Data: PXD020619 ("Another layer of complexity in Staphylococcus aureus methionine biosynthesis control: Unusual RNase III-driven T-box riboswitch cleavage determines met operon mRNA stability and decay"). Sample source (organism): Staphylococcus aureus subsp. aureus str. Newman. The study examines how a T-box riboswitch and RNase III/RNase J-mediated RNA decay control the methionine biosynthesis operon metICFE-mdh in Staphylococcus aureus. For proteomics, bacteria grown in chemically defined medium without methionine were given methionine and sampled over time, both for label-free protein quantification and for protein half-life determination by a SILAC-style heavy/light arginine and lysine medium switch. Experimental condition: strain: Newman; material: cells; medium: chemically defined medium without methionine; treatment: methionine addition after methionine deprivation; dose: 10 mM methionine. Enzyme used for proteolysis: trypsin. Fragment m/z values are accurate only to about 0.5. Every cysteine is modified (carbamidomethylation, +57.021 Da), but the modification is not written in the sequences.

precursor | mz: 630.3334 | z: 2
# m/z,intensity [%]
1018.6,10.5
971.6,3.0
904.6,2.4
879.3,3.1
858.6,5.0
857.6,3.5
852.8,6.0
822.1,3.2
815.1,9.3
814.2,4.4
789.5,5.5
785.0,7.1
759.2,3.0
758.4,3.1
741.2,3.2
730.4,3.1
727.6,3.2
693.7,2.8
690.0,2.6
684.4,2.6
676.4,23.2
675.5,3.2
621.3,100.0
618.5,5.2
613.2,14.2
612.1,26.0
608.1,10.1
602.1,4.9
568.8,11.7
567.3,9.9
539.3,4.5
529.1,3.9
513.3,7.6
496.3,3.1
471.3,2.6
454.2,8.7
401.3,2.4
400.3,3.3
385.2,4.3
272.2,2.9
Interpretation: QINDIYQISR(+10.01)
Est. probability: 99%
Modified residues: a heavy SILAC label on R10 | Matched intensity: 55% | Cleavages seen: 7 of 9 | Source protein: Uncharacterized protein (NWMN_1316, A0A0H3K8L2) | Protein's organism: Staphylococcus aureus | Order not fixed by the main ion series: Q1-I2, S9-R10
Matched peaks:
mz,ion
272.2,y_2
385.2,y_3
454.2,b_4-NH3
471.3,b_4
496.3,y_4-NH3
513.3,y_4
567.3,b_5-NH3
621.3,precursor-H2O++
676.4,y_5
730.4,b_6-NH3
789.5,y_6
904.6,y_7
971.6,b_8-NH3
1018.6,y_8